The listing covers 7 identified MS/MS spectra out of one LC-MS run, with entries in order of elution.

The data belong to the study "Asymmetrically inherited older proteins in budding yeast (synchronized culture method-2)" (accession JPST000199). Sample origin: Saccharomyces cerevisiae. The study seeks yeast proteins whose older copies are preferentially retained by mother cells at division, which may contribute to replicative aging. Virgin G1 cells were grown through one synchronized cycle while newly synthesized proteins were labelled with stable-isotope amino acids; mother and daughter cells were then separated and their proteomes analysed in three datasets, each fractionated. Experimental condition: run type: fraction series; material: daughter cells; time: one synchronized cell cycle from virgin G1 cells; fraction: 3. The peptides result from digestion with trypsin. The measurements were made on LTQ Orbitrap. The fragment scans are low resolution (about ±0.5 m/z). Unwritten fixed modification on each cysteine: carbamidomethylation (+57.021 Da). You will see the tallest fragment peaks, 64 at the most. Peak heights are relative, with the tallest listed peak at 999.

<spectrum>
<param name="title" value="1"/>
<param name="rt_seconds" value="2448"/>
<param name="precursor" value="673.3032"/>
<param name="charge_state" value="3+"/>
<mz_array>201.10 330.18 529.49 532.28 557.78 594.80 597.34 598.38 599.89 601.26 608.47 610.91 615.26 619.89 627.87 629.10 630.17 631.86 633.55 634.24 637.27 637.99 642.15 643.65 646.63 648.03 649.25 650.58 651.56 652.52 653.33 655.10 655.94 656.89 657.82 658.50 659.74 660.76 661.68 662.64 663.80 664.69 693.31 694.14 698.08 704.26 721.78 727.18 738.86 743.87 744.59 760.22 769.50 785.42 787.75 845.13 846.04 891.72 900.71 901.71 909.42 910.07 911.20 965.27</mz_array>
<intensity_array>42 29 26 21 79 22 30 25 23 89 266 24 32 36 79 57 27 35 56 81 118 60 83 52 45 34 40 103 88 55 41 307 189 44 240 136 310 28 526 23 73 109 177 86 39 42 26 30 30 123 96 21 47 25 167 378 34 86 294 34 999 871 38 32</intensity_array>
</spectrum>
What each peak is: 608.47 [y11^2], 657.82 [y12^2 +V], 693.31 [y13^2 +A], 743.87 [y14^2 +T], 787.75 [y15^2 +S], 845.13 [y16^2 +D], 909.42 [y17^2 +E], 201.10 [b2 +AE], 330.18 [b3 +E], 532.28 [b5 +DS], 704.26 [b7 +TA], 659.74 [b13^2], 615.26 [b6-H2O]
Best hit: AEEDSTAVTNENGHISSEK
Match confidence: probable, 90%
Modified residues: none | Explained intensity: 38% | Bond coverage: 8 of 18 | Measured neutral mass: 2016.888 Da

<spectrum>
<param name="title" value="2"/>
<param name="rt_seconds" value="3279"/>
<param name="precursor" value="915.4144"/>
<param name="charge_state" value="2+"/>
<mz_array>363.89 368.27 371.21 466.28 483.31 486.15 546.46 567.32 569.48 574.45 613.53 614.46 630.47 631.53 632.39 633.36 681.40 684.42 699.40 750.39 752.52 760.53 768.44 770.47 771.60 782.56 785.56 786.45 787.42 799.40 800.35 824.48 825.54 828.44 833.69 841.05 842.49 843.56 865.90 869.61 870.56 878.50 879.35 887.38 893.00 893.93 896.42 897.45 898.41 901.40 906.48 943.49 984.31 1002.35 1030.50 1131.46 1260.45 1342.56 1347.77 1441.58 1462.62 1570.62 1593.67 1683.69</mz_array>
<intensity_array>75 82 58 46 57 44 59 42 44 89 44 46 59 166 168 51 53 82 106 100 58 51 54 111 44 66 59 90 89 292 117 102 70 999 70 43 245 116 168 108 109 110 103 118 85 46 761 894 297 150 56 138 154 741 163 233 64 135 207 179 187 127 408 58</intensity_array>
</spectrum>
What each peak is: 828.44 [y7], 943.49 [y8 +D], 1030.50 [y9 +S], 1131.46 [y10 +T], 1260.45 [y11 +E], 1347.77 [y12 +S], 1462.62 [y13 +D], 1593.67 [y14 +M], 865.90 [y15^2 +H], 368.27 [b3 +VHM], 483.31 [b4 +D], 699.40 [b6 +SE], 800.35 [b7 +T], 887.38 [b8 +S], 1002.35 [b9 +D], 1342.56 [b12 +PNE], 1441.58 [b13 +V], 1570.62 [b14 +E], 1683.69 [b15 +I], 842.49 [b15^2], 371.21 [y3-H2O], 681.40 [b6-H2O], 984.31 [b9-H2O], 906.48 [parent-H2O^2]
Best hit: VHMDSETSDPNEVEIK
Match confidence: confident, 99%
Modified residues: none | Explained intensity: 49% | Bond coverage: 13 of 15 | Measured neutral mass: 1828.814 Da

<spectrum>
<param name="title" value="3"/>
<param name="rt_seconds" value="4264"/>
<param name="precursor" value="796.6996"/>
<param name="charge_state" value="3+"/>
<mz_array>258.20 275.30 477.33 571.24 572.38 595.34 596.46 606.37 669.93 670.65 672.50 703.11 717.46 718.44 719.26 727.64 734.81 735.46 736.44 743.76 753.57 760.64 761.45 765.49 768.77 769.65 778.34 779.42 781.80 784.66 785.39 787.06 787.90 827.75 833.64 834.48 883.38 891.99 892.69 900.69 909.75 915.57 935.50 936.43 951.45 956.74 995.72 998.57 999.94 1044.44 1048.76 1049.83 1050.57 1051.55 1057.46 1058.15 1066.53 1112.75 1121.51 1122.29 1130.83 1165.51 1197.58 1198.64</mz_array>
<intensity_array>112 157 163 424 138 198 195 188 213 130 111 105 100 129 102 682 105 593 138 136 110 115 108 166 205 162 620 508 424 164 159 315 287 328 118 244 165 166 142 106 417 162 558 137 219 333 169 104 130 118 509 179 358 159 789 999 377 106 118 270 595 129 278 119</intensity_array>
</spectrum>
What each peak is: 275.30 [y2 +QK], 477.33 [y4 +SD], 606.37 [y5 +E], 735.46 [y6 +E], 834.48 [y7 +V], 935.50 [y8 +T], 1050.57 [y9 +D], 1197.58 [y10 +F], 909.75 [y15^2], 995.72 [y17^2 +GD], 1130.83 [y20^2 +GNV], 571.24 [b6], 672.50 [b7 +T], 915.57 [b9 +KD], 669.93 [b12^2 +EFF], 727.64 [b13^2 +D], 778.34 [b14^2 +T], 827.75 [b15^2 +V], 891.99 [b16^2 +E], 595.34 [b16^3], 956.74 [b17^2 +E], 999.94 [b18^2 +S], 1057.46 [b19^2 +D], 258.20 [y2-NH3], 1048.76 [b19-H2O^2], 1112.75 [b20-H2O^2], 718.44 [b13-H2O^2 or y6-NH3], 1121.51 [b20^2 or y20-H2O^2], 572.38 [b6 13C], 736.44 [y6 13C], 936.43 [y8 13C], 1051.55 [y9 13C], 1198.64 [y10 13C]
Best hit: KGNVGDTKDEFFDTVEESDQK
Match confidence: confident, 99%
Modified residues: none | Explained intensity: 59% | Bond coverage: 14 of 20 | Measured neutral mass: 2387.077 Da

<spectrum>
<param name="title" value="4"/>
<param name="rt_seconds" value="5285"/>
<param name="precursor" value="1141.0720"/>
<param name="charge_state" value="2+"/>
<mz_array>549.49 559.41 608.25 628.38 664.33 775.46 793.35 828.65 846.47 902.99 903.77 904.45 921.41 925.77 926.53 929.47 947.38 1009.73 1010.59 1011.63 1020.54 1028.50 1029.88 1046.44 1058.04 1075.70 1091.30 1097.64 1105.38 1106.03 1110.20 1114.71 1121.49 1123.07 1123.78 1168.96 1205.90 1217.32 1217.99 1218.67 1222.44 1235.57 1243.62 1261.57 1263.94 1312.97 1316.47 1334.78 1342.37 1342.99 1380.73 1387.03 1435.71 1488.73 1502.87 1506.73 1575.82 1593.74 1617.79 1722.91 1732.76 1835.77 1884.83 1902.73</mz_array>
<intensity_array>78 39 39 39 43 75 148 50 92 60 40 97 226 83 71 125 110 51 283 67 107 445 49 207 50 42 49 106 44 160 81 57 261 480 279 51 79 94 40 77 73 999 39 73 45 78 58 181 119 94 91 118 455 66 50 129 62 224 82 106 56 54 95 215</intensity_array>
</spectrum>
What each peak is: 664.33 [y6], 793.35 [y7 +E], 921.41 [y8 +Q], 1020.54 [y9 +V], 1121.49 [y10 +T], 1235.57 [y11 +N], 1334.78 [y12 +V], 1435.71 [y13 +T], 1506.73 [y14 +A], 1593.74 [y15 +S], 1722.91 [y16 +E], 1835.77 [y17 +L], 559.41 [b5], 775.46 [b7 +ES], 846.47 [b8 +A], 947.38 [b9 +T], 1046.44 [b10 +V], 1261.57 [b12 +NT], 1617.79 [b15 +VQE], 1732.76 [b16 +D], 904.45 [y8-NH3], 1218.67 [y11-NH3], 1575.82 [y15-H2O], 929.47 [b9-H2O], 1028.50 [b10-H2O], 1243.62 [b12-H2O], 1884.83 [b18-H2O]
Best hit: FGQILESATVNTVQEDGIMTK
Match confidence: confident, 99%
Modified residues: none | Explained intensity: 57% | Bond coverage: 13 of 20 | Measured neutral mass: 2280.129 Da

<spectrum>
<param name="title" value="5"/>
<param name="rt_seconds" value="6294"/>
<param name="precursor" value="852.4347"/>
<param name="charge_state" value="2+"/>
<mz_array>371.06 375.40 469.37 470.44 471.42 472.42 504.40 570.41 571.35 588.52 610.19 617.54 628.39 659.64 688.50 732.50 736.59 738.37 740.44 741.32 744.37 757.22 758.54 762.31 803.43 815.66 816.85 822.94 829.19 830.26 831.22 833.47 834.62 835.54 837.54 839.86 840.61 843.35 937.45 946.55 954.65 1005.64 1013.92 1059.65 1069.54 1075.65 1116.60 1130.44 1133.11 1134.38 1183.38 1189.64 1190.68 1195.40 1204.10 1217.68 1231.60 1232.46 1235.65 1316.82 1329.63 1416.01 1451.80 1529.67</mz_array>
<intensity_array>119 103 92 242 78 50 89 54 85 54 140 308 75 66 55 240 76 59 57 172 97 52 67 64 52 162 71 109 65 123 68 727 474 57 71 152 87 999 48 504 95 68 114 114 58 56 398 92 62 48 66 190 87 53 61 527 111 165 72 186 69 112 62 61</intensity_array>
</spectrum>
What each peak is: 375.40 [y3 +SLR], 504.40 [y4 +E], 617.54 [y5 +L], 732.50 [y6 +D], 946.55 [y8 +VD], 1059.65 [y9 +L], 1116.60 [y10 +G], 1217.68 [y11 +T], 1316.82 [y12 +V], 1416.01 [y13 +V], 588.52 [b5], 758.54 [b7 +GL], 1329.63 [b12], 1529.67 [b14 +SL], 371.06 [b3-NH3], 469.37 [b4-H2O], 470.44 [b4-NH3], 570.41 [b5-H2O], 571.35 [b5-NH3], 628.39 [b6-NH3], 740.44 [b7-H2O], 741.32 [b7-NH3], 840.61 [b8-NH3], 954.65 [b9-H2O], 1069.54 [b10-H2O], 843.35 [parent-H2O^2], 471.42 [b4-NH3 13C]
Best hit: QCVVTGLVDDLESLR
Match confidence: confident, 99%
Modified residues: only the fixed ones | Explained intensity: 55% | Bond coverage: 11 of 14 | Measured neutral mass: 1702.855 Da

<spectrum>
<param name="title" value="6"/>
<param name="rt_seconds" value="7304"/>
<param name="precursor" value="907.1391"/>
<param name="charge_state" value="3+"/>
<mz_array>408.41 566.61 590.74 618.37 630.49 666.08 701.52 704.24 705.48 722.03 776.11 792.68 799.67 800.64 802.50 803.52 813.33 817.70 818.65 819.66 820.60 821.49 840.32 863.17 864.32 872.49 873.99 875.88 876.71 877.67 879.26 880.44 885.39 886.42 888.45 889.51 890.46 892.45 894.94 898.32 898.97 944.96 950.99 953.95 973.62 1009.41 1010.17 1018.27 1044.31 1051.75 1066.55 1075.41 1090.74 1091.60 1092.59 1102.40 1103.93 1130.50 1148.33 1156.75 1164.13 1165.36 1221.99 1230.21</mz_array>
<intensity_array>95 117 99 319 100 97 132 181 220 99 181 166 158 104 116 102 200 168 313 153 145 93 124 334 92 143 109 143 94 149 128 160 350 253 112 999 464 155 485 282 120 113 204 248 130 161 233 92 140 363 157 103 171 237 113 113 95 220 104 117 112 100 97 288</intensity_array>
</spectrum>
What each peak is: 408.41 [y3 +FNK], 618.37 [y5 +PL], 705.48 [y6 +S], 873.99 [y15^2], 953.95 [y16^2 +C], 1075.41 [y18^2 +IE], 813.33 [b8], 973.62 [b9 +C], 894.94 [b16^2], 950.99 [b17^2 +L], 1051.75 [b19^2 +NS], 1230.21 [b22^2 +PLF], 885.39 [b16-H2O^2]
Best hit: LTVEGAIECPLESFQLLNSPLFNK
Match confidence: probable, 90%
Modified residues: only the fixed ones | Explained intensity: 26% | Bond coverage: 9 of 23 | Measured neutral mass: 2718.395 Da

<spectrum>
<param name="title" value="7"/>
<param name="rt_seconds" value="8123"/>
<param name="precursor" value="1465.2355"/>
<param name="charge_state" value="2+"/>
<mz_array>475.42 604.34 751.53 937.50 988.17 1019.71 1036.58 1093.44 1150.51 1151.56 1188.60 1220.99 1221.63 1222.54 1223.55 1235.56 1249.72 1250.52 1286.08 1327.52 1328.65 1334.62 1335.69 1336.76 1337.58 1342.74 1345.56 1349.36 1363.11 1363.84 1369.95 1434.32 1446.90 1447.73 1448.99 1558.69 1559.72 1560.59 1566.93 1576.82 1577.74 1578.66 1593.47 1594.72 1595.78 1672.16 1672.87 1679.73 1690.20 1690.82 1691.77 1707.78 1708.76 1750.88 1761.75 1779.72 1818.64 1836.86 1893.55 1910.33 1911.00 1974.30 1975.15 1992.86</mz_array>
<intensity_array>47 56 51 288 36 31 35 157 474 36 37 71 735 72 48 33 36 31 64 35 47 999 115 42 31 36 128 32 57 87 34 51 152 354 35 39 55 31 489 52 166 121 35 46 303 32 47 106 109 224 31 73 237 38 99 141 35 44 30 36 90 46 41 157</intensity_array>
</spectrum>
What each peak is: 1093.44 [y9], 1566.93 [y13], 1249.72 [b10], 1363.84 [b11 +N], 1707.78 [b14 +ETN], 1836.86 [b15 +E], 1345.56 [b11-H2O], 1576.82 [b13-NH3], 1690.82 [b14-NH3], 1221.63 [a10], 1679.73 [a14], 1691.77 [b14-NH3 13C]
Best hit: RFLDIKIFSENETNEHVFNSQSFK
Match confidence: probable, 90%
Modified residues: none | Explained intensity: 29% | Bond coverage: 4 of 23 | Measured neutral mass: 2928.456 Da